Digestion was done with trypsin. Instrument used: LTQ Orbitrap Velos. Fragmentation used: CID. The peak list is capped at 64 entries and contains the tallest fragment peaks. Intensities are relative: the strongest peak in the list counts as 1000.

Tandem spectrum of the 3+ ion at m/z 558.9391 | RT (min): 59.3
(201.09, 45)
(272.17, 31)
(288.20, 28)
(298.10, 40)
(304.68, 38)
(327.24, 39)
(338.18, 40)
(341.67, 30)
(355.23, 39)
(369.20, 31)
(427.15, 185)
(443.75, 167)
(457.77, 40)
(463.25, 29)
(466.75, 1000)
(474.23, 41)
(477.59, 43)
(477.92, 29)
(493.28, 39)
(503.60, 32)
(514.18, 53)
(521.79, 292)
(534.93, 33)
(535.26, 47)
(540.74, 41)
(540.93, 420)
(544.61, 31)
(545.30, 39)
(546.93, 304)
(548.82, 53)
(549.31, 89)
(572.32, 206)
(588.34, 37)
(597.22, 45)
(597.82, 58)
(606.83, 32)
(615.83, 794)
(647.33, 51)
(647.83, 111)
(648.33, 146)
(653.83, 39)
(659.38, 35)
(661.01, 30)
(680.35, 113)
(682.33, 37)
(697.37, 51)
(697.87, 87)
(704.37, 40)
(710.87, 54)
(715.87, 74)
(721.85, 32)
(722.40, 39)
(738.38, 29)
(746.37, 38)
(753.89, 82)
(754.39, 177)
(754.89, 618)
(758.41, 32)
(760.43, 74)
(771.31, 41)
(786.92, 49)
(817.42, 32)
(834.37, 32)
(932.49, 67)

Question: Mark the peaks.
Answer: b3-H2O (298.10); int. HLS (338.18); b4-H2O (427.15); y8²⁺ (443.75); y9²⁺ (493.28); b5-H2O (514.18); y10²⁺ (521.79); y5 (549.31); y11²⁺ (572.32); y12-H2O²⁺ (606.83); y12²⁺ (615.83); y13²⁺ (680.35); y14²⁺ (715.87); b8-H2O (771.31)

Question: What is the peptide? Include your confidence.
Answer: {"EDAESTGVHLSGFVAR": 0.99}

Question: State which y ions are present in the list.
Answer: y5, y8, y9, y10, y11, y12, y13 and y14.

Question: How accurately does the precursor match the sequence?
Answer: Compared with the calculated m/z (558.9409), the error amounts to -3.2 ppm.

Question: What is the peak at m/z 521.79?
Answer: m/z 521.79, ion y10²⁺, the last 10 residues (GVHLSGFVAR), charge 2+.

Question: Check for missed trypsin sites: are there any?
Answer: There are none.